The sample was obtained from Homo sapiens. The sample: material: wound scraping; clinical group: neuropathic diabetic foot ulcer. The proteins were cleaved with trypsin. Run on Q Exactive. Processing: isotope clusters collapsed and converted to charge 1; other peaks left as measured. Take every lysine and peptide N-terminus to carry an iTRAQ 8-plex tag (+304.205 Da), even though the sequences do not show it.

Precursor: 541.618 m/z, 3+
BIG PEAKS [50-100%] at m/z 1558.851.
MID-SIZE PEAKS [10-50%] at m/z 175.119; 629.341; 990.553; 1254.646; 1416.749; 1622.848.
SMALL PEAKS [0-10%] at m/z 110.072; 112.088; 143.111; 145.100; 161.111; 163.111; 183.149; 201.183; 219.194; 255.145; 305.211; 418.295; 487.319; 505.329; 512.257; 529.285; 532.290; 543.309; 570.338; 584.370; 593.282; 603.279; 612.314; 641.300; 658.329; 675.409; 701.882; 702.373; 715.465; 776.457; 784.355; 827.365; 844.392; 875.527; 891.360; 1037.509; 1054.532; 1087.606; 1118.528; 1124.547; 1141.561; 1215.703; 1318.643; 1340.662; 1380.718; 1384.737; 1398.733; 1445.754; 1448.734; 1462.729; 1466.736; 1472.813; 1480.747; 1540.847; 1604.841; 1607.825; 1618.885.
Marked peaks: y1+ (175.12), y4+ (593.28), y9+ (1118.53), y10++ (603.28), b1+ (418.30), b2+ (505.33), b4+ (715.47), b10+ (1448.73), y4-CH4SO+ (529.29), y5-CH4SO+ (658.33), y7-CH4SO+ (844.39), y7-NH3+ (891.36), y9-CH4SO+ (1054.53), y10-CH4SO+ (1141.56), b2-H2O+ (487.32), b3-H2O+ (584.37), b10-CH4SO+ (1384.74), parent+ (1622.85), Imm-R-NH3 (112.09), cleaved tag (305.21)
Assignment: LSPLGEEM(ox)RDR
Probability correct: 90%
PTMs: oxidation on M8 | Elemental formula: C60[13C]7H115N20[15N]O23S | Matched intensity: 32% | Source protein: Apolipoprotein A-I (APOA1, P02647) | Protein positions: 165-175 | Species: Homo sapiens | Precursor neutral mass: 1621.832 Da | Order not fixed by the main ion series: P3-L4, G5-E7, M8-D10